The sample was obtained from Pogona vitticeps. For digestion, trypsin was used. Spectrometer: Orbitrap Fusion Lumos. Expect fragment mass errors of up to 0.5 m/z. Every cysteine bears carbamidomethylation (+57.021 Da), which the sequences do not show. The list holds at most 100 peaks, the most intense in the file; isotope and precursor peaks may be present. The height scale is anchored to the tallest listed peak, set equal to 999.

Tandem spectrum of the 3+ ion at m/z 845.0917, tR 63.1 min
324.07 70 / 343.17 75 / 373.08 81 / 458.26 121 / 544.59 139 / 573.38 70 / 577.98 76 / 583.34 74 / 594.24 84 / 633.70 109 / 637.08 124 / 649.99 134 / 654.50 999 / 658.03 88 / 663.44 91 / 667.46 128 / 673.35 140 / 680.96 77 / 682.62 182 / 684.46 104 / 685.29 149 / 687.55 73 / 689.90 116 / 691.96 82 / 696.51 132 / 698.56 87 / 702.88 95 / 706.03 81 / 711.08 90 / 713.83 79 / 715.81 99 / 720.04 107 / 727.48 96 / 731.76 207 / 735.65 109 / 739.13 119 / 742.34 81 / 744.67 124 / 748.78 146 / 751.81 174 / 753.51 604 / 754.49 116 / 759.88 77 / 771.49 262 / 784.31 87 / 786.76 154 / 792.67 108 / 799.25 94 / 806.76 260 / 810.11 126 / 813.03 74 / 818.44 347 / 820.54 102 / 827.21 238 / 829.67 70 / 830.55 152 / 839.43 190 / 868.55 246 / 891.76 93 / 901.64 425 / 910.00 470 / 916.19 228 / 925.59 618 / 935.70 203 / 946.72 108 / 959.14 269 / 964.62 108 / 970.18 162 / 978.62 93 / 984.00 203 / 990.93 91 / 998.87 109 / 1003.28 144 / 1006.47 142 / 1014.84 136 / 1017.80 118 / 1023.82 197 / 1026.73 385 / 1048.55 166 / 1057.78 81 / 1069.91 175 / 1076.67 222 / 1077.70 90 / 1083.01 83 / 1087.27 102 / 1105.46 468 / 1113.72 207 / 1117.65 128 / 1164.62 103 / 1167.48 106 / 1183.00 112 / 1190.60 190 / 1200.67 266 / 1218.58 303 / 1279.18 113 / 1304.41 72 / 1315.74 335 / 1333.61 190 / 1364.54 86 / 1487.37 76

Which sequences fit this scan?
TFGHELSEFGLDSSTGDVPVVAIR
Conf.: firm, 99%

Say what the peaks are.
{"343.17": "b6++", "458.26": "y4", "654.50": "y6", "667.46": "b12++", "685.29": "b6", "711.08": "b13++", "753.51": "y7", "839.43": "precursor-H2O+++", "868.55": "y8", "925.59": "y9", "1026.73": "y10", "1048.55": "b9", "1105.46": "b10", "1113.72": "y11", "1190.60": "a11", "1200.67": "y12", "1218.58": "b11", "1315.74": "y13", "1333.61": "b12"}

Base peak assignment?
The peak at m/z 654.50 comes from y6, that is, the last 6 residues (PVVAIR), charge 1+.